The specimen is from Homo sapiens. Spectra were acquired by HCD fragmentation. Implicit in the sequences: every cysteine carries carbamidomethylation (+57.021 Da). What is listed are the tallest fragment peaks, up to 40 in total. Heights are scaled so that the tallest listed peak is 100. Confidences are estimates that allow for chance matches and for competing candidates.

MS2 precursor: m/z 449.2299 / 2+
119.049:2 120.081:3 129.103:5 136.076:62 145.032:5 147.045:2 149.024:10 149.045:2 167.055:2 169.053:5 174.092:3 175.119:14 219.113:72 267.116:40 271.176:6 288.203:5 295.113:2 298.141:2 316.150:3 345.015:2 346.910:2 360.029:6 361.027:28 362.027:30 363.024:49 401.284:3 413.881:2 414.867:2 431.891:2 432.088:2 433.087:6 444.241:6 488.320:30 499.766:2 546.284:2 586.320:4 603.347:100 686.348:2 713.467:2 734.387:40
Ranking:
* YMDSLLR (0.99)
Theoretical neutral mass: 896.4426 Da
Matched intensity: 55%
Bonds covered: 6 of 6
Protein's organism: Homo sapiens
Annotation:
119.049 2 none
120.081 3 none
129.103 5 none
136.076 62 Imm-Y
145.032 5 none
147.045 2 none
149.024 10 none
149.045 2 none
167.055 2 none
169.053 5 none
174.092 3 none
175.119 14 y1
219.113 72 none
267.116 40 a2
271.176 6 y2-NH3
288.203 5 y2
295.113 2 b2
298.141 2 int(DSL-H2O)
316.150 3 int(DSL)
345.015 2 none
346.910 2 none
360.029 6 none
361.027 28 none
362.027 30 none
363.024 49 none
401.284 3 y3
413.881 2 none
414.867 2 none
431.891 2 none
432.088 2 none
433.087 6 none
444.241 6 none
488.320 30 y4
499.766 2 none
546.284 2 none
586.320 4 y5-NH3
603.347 100 y5
686.348 2 none
713.467 2 none
734.387 40 y6